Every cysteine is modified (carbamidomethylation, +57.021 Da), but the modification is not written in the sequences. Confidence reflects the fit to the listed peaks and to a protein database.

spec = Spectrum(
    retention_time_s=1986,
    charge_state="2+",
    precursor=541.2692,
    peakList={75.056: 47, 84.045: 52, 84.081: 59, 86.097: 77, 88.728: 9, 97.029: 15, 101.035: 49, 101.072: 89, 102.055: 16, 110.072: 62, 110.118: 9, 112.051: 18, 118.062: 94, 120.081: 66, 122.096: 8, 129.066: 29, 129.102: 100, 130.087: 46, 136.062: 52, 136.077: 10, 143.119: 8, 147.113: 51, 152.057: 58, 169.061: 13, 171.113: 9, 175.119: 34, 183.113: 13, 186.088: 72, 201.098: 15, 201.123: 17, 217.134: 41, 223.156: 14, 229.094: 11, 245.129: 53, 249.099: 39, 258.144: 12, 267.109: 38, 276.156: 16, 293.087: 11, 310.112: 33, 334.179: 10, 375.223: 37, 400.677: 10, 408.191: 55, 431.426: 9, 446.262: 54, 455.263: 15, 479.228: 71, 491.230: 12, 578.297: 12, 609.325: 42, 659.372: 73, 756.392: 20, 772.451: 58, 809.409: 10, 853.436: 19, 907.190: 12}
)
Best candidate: (+43.01)-GQPFYAVEK (very high)
Elemental formula: C50H72N12O15; Calculated mass: 1080.5240 Da; Error: -0.2 ppm; Explained intensity: 45%; Cleavages seen: 8 of 8; Organism: Homo sapiens; Order not shown by the fragments: none
Assigned peaks: 147.113 y1+, 276.156 y2+, 375.223 y3+, 446.262 y4+, 609.325 y5+, 756.392 y6+, 101.035 b1+, 229.094 b2+, 129.102 y1-H2O+, 130.087 y1-NH3+, 258.144 y2-H2O+, 201.098 a2+, 334.179 YAV internal, 408.191 PFY internal, 479.228 PFYA internal, 578.297 PFYAV internal, 84.045 Imm-E-H2O, 84.081 Imm-K-NH3, 101.072 Imm-Q, 102.055 Imm-E, 120.081 Imm-F, 136.077 Imm-Y

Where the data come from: The sample is from Homo sapiens. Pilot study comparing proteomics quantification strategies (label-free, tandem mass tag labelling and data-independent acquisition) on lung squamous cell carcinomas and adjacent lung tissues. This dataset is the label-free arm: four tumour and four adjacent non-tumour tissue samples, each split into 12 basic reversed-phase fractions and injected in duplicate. Conditions of this sample: material: lung tissue; clinical group: adjacent non-tumor lung; method: label-free LC-MS/MS, Q Exactive, basic reversed-phase fractionation; fraction: bRPLC fraction 05. Digestion of the proteins employed trypsin. Frag. method: HCD.